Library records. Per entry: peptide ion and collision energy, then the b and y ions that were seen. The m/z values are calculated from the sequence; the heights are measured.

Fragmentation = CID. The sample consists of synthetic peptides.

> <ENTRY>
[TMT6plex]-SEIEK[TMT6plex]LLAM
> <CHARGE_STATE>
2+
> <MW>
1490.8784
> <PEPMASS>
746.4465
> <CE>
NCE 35
# peak_mz|relative abundance|annotation
317.2022|2|b1
446.2448|8|b2
447.2636|1|y4
523.3184|24|b5^2
559.3289|4|b3
579.8604|57|b6^2
588.3490|1|y8^2
636.4024|100|b7^2
671.9210|54|b8^2
688.3715|10|b4
804.5215|7|y5
933.5640|6|y6
1045.6294|1|b5
1046.6481|7|y7
1158.7135|1|b6
1175.6907|2|y8

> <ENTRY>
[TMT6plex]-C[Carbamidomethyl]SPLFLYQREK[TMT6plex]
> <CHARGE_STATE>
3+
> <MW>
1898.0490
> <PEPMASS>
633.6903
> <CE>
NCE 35
# peak_mz|relative abundance|annotation
376.2757|100|y1
390.2009|25|b1
476.7743|17|y5^2
477.2329|42|b2
505.3183|67|y2
533.3163|8|y6^2
574.2856|17|b3
606.8505|25|y7^2
661.4194|17|y3
663.3926|17|y8^2
687.3697|67|b4
697.8762|42|b9^2
711.9189|83|y9^2
755.4350|83|y10^2
762.3975|58|b10^2
834.4381|92|b5
947.5222|58|b6
952.5413|8|y5
1065.6254|17|y6
1110.5856|58|b7

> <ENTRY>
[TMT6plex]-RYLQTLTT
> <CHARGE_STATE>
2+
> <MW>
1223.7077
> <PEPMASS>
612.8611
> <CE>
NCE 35
# peak_mz|relative abundance|annotation
221.1132|3|y2
386.2713|3|b1
395.7423|5|b4^2
446.2661|26|b5^2
502.8082|45|b6^2
549.3347|5|b2
553.3320|100|b7^2
563.3035|3|y5
662.4187|5|b3
676.3876|1|y6
790.4773|8|b4
839.4509|2|y7
891.5250|7|b5
1004.6090|14|b6
1105.6567|1|b7

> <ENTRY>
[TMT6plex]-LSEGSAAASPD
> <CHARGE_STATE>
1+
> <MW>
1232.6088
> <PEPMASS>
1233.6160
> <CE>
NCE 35
# peak_mz|relative abundance|annotation
430.2863|3|b2
531.2409|2|y6
559.3289|7|b3
616.3503|44|b4
618.2729|1|y7
675.2944|4|y8
703.3824|15|b5
774.4195|27|b6
845.4566|56|b7
891.3690|1|y10
916.4937|71|b8
1003.5258|100|b9
1100.5785|6|b10

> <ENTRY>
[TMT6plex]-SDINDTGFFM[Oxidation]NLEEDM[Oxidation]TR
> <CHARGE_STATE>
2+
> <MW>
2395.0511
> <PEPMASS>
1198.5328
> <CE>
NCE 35
# peak_mz|relative abundance|annotation
432.2292|23|b2
659.3562|8|b4
774.3831|100|b5
875.4308|8|b6
1079.5206|15|b8
1226.5891|8|b9
1622.6825|23|y13
1973.8636|8|b15

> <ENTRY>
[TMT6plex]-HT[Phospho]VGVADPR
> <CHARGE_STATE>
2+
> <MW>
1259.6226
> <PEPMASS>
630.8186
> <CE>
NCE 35
# peak_mz|relative abundance|annotation
272.1717|77|y2
367.2291|1|b1
548.2431|4|b2
614.3256|6|y6
647.3115|3|b3
713.3940|9|y7
803.4014|2|b5
874.4385|1|b6
989.4655|100|b7

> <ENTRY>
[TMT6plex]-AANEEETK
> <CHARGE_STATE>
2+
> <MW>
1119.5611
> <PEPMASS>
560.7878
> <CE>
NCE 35
# peak_mz|relative abundance|annotation
248.1605|36|y2
301.2073|4|b1
372.2444|5|b2
375.1692|1|y6^2
377.2031|7|y3
486.2874|29|b3
506.2457|34|y4
615.3300|41|b4
635.2883|7|y5
744.3726|38|b5
820.3683|5|y7
873.4152|100|b6
974.4628|27|b7

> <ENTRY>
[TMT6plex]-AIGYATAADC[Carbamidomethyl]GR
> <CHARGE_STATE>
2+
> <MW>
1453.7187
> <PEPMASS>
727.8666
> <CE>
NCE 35
# peak_mz|relative abundance|annotation
301.2073|30|b1
375.6636|7|y7^2
392.1711|100|y3
414.2914|22|b2
471.3128|16|b3
507.1980|5|y4
578.2351|5|y5
634.3762|23|b4
649.2722|8|y6
750.3199|12|y7
806.4610|15|b6
821.3571|17|y8
877.4981|14|b7
948.5352|14|b8
984.4203|11|y9
1041.4418|46|y10
1063.5621|98|b9
1154.5259|28|y11
1223.5928|3|b10
1280.6143|5|b11

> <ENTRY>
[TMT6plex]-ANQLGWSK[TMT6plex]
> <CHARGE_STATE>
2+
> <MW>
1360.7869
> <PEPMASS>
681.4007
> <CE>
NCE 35
# peak_mz|relative abundance|annotation
301.2073|18|b1
376.2757|28|y1
415.2502|23|b2
463.3078|59|y2
531.3007|2|y7^2
543.3088|65|b3
649.3871|35|y3
656.3929|62|b4
706.4086|100|y4
713.4144|34|b5
819.4926|58|y5
899.4937|41|b6
947.5512|15|y6
986.5257|27|b7
1061.5941|56|y7

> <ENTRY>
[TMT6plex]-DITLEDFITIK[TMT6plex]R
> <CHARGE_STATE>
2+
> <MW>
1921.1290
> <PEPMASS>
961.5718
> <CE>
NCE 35
# peak_mz|relative abundance|annotation
345.1971|22|b1
458.2812|12|b2
503.8342|12|y6^2
532.3768|6|y2
559.3289|15|b3
561.3477|3|y7^2
625.8690|2|y8^2
645.4609|6|y3
672.4130|16|b4
682.4109|2|y9^2
732.9348|4|y10^2
746.5086|16|y4
789.4769|95|y11^2
801.4556|26|b5
859.5927|9|y5
874.5159|25|b11^2
916.4825|100|b6
1006.6611|91|y6
1063.5509|13|b7
1121.6880|24|y7
1176.6350|12|b8
1250.7306|20|y8
1277.6826|4|b9
1363.8147|17|y9
1390.7667|2|b10
1464.8623|25|y10
1577.9464|14|y11
1748.0247|16|b11

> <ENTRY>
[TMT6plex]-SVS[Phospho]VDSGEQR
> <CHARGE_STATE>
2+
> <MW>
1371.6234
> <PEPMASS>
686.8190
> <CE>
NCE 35
# peak_mz|relative abundance|annotation
303.1775|27|y2
317.2022|5|b1
395.6881|1|y7^2
416.2707|6|b2
432.2201|3|y3
489.2416|7|y4
528.7215|2|y9^2
576.2736|100|y5
583.2690|4|b3
691.3005|4|y6
790.3690|22|y7
797.3644|36|b5
884.3964|2|b6
941.4178|2|b7
957.3673|3|y8
1070.4604|11|b8
1198.5190|4|b9

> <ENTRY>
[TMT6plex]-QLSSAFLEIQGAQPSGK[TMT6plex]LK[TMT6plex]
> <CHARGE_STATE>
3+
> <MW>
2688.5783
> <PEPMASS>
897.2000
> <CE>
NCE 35
# peak_mz|relative abundance|annotation
358.2288|5|b1
376.2757|15|y1
452.3232|3|y4^2
471.3128|8|b2
489.3598|19|y2
544.3656|54|y6^2
558.3448|5|b3
608.3949|11|y7^2
643.9135|8|y8^2
645.3769|5|b4
672.4242|19|y9^2
716.4140|18|b5
736.4535|14|y10^2
792.9955|23|y11^2
846.6177|9|y3
857.5168|11|y12^2
863.4824|41|b6
903.6392|5|y4
914.0588|7|y13^2
976.5665|19|b7
987.5930|9|y14^2
990.6712|5|y5
1023.1116|5|y15^2
1066.6276|14|y16^2
1087.7240|100|y6
1101.1201|7|b17^2
1105.6091|35|b8
1110.1437|9|y17^2
1157.6622|15|b18^2
1166.6857|9|y18^2
1215.7825|9|y7
1218.6931|24|b9
1286.8197|5|y8
1343.8411|16|y9
1346.7517|9|b10
1403.7732|4|b11
1471.8997|4|y10
1474.8103|9|b12
1584.9838|1|y11
1602.8689|15|b13

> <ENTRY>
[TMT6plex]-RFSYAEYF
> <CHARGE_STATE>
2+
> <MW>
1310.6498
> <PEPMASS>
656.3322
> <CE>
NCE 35
# peak_mz|relative abundance|annotation
329.1496|8|y2
386.2713|3|b1
392.2212|3|b4^2
427.7397|8|b5^2
492.2610|100|b6^2
529.2293|1|y4
533.3397|1|b2
573.7927|95|b7^2
620.3718|4|b3
783.4351|4|b4
854.4722|8|b5
983.5148|29|b6
1146.5781|6|b7